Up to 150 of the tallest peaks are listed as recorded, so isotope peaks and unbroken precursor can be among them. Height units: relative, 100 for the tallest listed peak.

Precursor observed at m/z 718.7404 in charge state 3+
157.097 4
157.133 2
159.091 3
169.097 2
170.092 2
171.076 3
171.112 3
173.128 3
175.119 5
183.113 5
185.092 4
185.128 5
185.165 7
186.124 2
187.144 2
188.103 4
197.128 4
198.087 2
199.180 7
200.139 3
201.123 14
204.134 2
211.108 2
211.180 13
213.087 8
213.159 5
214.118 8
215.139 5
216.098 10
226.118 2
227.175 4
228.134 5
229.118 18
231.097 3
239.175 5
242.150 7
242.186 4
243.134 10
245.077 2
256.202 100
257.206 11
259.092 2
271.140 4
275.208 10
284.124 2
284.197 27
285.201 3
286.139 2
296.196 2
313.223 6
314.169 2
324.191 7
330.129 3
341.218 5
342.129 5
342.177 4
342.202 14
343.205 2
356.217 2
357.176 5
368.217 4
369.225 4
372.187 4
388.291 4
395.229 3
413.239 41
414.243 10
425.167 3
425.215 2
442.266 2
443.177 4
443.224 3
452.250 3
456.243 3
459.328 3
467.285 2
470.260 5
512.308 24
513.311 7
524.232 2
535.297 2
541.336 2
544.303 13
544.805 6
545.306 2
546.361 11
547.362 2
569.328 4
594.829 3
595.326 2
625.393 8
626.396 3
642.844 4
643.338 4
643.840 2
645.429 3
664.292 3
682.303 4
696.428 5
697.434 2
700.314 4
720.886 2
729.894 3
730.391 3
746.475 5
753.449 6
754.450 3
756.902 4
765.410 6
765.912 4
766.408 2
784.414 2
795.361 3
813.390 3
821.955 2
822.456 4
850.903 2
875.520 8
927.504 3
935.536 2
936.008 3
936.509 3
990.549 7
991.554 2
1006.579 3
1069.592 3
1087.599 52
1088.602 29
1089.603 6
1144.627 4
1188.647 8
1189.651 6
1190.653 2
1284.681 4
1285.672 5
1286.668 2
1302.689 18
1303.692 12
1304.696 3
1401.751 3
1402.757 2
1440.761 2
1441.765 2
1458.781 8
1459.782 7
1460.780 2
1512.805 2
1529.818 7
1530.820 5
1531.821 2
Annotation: y2+ (275.208); y3+ (388.291); y4+ (459.328); y5+ (546.361); y6+ (645.429); y7+ (746.475); y8+ (875.520); y9+ (990.549); y10+ (1087.599); y10++ (544.303); y11+ (1188.647); y11++ (594.829); y12+ (1302.689); y13+ (1401.751); y14+ (1458.781); y14++ (729.894); y15+ (1529.818); y15++ (765.410); y16++ (821.955); y18++ (936.008); b1+ (171.112); b2+ (284.197); b3+ (413.239); b4+ (512.308); b5+ (625.393); b6+ (696.428); b7+ (753.449); y10-H2O+ (1069.592); y10-H2O++ (535.297); y12-H2O+ (1284.681); y12-NH3+ (1285.672); y12-H2O++ (642.844); y14-H2O+ (1440.761); y14-NH3+ (1441.765); y14-H2O++ (720.886); y15-NH3++ (756.902); y18-NH3++ (927.504); b3-H2O+ (395.229); a2+ (256.202); internal-GV (157.097); internal-IA-CO (157.133); internal-TV-CO (173.128); internal-TV-H2O (183.113); internal-PD-CO (185.092); internal-IA (185.128); internal-VI-CO (185.165); internal-VN-CO (186.124); internal-NT-CO (188.103); internal-NT-H2O (198.087); internal-TV (201.123); internal-EV-H2O (211.108); internal-PD (213.087); internal-VI (213.159); internal-VN (214.118); internal-IE-CO (215.139); internal-NT (216.098); internal-AGV (228.134); internal-EV (229.118); internal-ET (231.097); internal-IAG (242.150); internal-IK (242.186); internal-IE (243.134); internal-DE (245.077); internal-GVN (271.140); internal-AIK (313.223); internal-IEV-H2O (324.191); internal-VIAG (341.218); internal-PDE (342.129); internal-AGVN (342.177); internal-IEV (342.202); internal-GVNT (372.187); internal-TPDE (443.177); a2+ iso1 (257.206); b2+ iso1 (285.201); internal-IEV iso1 (343.205); b3+ iso1 (414.243); b4+ iso1 (513.311); y10++ iso1 (544.805); y10++ iso2 (545.306); y5+ iso1 (547.362); y11++ iso1 (595.326); b5+ iso1 (626.396); b6+ iso1 (697.434); y14++ iso1 (730.391); b7+ iso1 (754.450); y15++ iso1 (765.912); y15++ iso2 (766.408); y18++ iso1 (936.509); y9+ iso1 (991.554); y10+ iso1 (1088.602); y10+ iso2 (1089.603); y11+ iso1 (1189.651); y11+ iso2 (1190.653); y12-NH3+ iso1 (1286.668); y12+ iso1 (1303.692); y12+ iso2 (1304.696); y13+ iso1 (1402.757); y14+ iso1 (1459.782); y14+ iso2 (1460.780); y15+ iso1 (1530.820); y15+ iso2 (1531.821)
Ranked matches:
1. [Carbamidomethyl]-LIEVIAGVNTPDETVSAIKK 0.90
Formula: C95H164N24O32 | Calculated monoisotopic mass: 2153.1943 Da | Precursor mass error: +2.3 ppm | Bonds covered: 18 of 19 | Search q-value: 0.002 | Order taken from the database: none

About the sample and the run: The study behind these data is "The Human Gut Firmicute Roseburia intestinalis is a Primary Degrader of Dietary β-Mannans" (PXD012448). In terms of species, the sample is from Roseburia intestinalis L1-82. Cleavage enzyme: trypsin. Peptides were fragmented with HCD and the spectra were recorded on Q Exactive.